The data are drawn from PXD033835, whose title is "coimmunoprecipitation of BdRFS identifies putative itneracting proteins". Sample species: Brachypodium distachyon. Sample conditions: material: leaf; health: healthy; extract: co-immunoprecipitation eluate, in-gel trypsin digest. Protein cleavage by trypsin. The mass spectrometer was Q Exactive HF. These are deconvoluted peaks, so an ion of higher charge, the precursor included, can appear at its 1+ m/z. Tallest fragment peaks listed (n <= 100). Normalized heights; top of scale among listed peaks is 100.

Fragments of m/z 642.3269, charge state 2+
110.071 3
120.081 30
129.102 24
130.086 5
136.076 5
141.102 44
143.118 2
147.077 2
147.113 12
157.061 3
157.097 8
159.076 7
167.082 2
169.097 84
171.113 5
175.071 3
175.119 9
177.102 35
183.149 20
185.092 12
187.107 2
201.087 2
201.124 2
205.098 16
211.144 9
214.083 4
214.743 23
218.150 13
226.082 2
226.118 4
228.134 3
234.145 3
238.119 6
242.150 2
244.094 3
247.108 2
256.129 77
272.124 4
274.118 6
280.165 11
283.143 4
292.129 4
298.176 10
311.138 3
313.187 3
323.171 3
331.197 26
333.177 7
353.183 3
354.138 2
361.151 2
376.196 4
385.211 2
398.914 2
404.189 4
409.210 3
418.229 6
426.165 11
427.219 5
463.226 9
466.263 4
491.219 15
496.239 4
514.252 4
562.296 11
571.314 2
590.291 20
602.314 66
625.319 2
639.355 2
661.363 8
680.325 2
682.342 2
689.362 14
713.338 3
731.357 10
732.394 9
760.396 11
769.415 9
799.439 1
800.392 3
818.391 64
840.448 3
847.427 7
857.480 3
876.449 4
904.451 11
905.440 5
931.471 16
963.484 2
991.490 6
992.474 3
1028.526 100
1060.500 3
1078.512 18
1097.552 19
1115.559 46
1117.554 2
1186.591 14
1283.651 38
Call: PASPISEPSSPSK - confident
Modified residues: none
Calculated mass: 1282.6405 Da
Protein: Uncharacterized protein (LOC100827723, I1IQE0)
Neutral mass: 1282.639 Da
Peptide ends: one end was not made by the enzyme
Marked peaks:
m/z 129.10: y1-H2O
m/z 130.09: y1-NH3
m/z 141.10: a2
m/z 147.08: internal SS-CO
m/z 147.11: y1
m/z 157.06: internal SS-H2O
m/z 157.10: internal SP-CO
m/z 159.08: internal AS
m/z 167.08: internal SP-H2O
m/z 169.10: b2
m/z 175.07: internal SS
m/z 183.15: internal PI-CO
m/z 185.09: internal SP
m/z 201.12: internal IS
m/z 211.14: internal PI
m/z 228.13: a3
m/z 234.15: y2
m/z 238.12: b3-H2O
m/z 256.13: b3
m/z 272.12: internal PSS
m/z 280.17: internal SPI-H2O
m/z 298.18: internal SPI
m/z 313.19: y3-H2O
m/z 331.20: y3
m/z 353.18: b4
m/z 385.21: internal SPIS
m/z 418.23: y4
m/z 427.22: internal PISE
m/z 466.26: b5
m/z 602.31: y6
m/z 682.34: b7
m/z 731.36: y7
m/z 818.39: y8
m/z 931.47: y9
m/z 1028.53: y10
m/z 1097.55: y11-H2O
m/z 1115.56: y11
m/z 1186.59: y12
m/z 1283.65: precursor